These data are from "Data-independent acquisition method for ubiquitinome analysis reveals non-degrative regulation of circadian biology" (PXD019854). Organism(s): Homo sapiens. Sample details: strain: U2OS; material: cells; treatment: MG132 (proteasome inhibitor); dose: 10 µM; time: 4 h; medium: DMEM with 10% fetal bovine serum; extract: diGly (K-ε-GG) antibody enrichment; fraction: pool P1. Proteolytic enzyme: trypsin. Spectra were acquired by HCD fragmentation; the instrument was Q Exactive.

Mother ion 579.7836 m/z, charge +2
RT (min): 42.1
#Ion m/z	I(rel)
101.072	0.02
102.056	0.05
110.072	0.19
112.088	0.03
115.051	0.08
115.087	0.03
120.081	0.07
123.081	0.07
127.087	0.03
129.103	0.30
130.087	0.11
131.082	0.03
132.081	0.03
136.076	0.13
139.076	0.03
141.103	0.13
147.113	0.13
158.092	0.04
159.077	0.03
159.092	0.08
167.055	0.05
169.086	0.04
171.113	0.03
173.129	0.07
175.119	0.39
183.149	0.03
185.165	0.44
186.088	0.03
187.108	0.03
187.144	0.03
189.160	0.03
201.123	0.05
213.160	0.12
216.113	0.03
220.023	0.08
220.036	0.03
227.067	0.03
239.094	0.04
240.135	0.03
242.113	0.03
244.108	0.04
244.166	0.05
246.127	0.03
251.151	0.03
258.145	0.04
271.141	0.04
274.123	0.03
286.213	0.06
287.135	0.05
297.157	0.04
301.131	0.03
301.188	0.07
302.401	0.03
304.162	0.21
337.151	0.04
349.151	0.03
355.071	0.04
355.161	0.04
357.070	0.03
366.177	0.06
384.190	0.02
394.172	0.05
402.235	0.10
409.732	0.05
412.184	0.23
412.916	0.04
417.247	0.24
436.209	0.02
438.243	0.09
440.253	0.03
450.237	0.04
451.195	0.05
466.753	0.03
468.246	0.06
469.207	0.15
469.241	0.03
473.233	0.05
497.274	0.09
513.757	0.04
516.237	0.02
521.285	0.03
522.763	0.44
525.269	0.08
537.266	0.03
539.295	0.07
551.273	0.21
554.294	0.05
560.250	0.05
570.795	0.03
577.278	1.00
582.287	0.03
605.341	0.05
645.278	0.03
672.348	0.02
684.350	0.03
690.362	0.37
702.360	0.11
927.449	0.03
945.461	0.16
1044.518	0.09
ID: [Gln->pyro-Glu]-QDK[GG]IC[Carbamidomethyl]LER
Confidence: 99%
Mods: cyclisation to pyroglutamate on the N-terminus, a diglycine remnant of ubiquitin on K3 and carbamidomethylation on C5 | Elemental formula: C47H79N15O17S | Calculated mass: 1157.5499 Da | Explained intensity: 33% | Cleavages seen: 6 of 7 | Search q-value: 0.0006 | Source protein: Probable helicase senataxin (SETX, Q7Z333) | Protein positions: 1036-1043 | Species: Homo sapiens | Neutral mass: 1157.553 Da | Order taken from the database: Q1-D2
Matched peaks:
175.119	y1
304.162	y2
417.247	y3
577.278	y4
690.362	y5
466.753	y6²⁺
227.067	b2
469.207	b3
582.287	b4
158.092	y1-NH3
287.135	y2-NH3
560.250	y4-NH3
672.348	y5-H2O
451.195	b3-H2O
554.294	a4
101.072	imm(Q)
102.056	imm(E)
112.088	imm(R-NH3)
Likely co-fragmented peptide: IVGWYHTGPK, 2+, precursor 579.31. Ions: y1 147.113, b2 213.160, y2 244.166, y3 301.188, y4 402.235, y5 539.295, y6 702.360, y8 945.461